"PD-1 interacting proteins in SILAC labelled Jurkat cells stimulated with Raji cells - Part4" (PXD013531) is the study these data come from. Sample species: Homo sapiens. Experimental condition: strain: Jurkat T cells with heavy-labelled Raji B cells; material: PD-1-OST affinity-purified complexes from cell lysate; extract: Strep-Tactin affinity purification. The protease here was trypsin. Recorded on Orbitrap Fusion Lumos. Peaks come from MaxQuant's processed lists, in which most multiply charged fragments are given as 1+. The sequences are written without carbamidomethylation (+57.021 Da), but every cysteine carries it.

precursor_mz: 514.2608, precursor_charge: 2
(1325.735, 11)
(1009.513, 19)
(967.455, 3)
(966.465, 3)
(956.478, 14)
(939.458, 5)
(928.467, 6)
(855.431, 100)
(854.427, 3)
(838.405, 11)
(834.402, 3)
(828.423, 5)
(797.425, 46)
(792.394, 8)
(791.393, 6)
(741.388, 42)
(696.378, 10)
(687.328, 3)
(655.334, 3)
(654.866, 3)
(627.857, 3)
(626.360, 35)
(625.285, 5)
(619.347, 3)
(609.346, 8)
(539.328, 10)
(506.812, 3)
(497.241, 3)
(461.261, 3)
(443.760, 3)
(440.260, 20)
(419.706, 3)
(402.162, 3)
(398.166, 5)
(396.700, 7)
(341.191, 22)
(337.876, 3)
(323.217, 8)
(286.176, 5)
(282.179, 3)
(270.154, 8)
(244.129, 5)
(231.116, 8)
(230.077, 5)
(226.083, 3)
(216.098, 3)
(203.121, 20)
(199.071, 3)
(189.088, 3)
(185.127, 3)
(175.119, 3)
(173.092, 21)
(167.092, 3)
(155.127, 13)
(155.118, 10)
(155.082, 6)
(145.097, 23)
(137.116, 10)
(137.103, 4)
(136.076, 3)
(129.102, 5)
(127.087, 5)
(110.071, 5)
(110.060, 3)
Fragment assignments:
| m/z | ion |
|---|---|
| 137.116 | y1-H2O |
| 145.097 | a2 |
| 155.082 | b2-H2O |
| 155.127 | y1 |
| 173.092 | b2 |
| 216.098 | internal TN |
| 230.077 | internal ND |
| 270.154 | y2 |
| 286.176 | internal SVV |
| 341.191 | y3 |
| 402.162 | b4 |
| 419.706 | y8-NH3++ |
| 440.260 | y4 |
| 539.328 | y5 |
| 626.360 | y6 |
| 687.328 | b7 |
| 741.388 | y7 |
| 838.405 | y8-NH3 |
| 855.431 | y8 |
| 939.458 | y9-NH3 |
| 956.478 | y9 |
ID: ATNDSVVADK[+8.0142] [very strong]
Molecular formula: C35[13C]6H70N10[15N]2O18 | Matched intensity: 57% | Source protein: Proteasome subunit beta type-10 (PSMB10, P40306) | Position in protein: 59-68 | Order not fixed by the main ion series: none